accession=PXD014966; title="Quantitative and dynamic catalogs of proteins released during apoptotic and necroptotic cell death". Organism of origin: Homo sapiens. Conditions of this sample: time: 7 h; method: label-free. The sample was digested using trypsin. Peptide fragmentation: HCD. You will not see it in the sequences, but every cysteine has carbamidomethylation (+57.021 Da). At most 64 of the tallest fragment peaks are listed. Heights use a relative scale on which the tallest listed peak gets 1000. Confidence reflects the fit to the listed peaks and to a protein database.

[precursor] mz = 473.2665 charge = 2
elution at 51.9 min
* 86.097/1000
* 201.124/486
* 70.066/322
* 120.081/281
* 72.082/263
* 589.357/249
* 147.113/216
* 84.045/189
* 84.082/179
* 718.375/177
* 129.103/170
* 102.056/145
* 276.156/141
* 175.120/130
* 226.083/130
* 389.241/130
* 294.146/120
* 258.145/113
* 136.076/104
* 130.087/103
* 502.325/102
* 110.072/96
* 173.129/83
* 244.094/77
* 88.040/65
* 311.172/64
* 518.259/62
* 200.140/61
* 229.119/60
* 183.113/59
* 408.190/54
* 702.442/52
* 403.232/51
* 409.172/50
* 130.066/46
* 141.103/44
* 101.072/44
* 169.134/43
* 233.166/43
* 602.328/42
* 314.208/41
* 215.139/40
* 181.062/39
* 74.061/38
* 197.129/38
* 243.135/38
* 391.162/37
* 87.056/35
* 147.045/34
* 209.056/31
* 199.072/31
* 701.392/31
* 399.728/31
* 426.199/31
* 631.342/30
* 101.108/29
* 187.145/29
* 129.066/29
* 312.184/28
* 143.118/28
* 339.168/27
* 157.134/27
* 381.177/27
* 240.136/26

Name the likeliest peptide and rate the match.
ENISLLEK - 99%

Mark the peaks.
86.097 [imm. L/I], 589.357 [y5], 147.113 [y1], 84.045 [imm. E-H2O], 84.082 [imm. K-NH3], 129.103 [y1-H2O], 102.056 [a1], 276.156 [y2], 226.083 [b2-H2O], 389.241 [y3], 258.145 [y2-H2O], 130.087 [y1-NH3], 502.325 [y4], 244.094 [b2], 702.442 [y6], 314.208 [internal ISL], 87.056 [imm. N], 426.199 [b4-H2O], 101.108 [imm. K], 339.168 [b3-H2O]

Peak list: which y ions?
y1, y2, y3, y4, y5 and y6.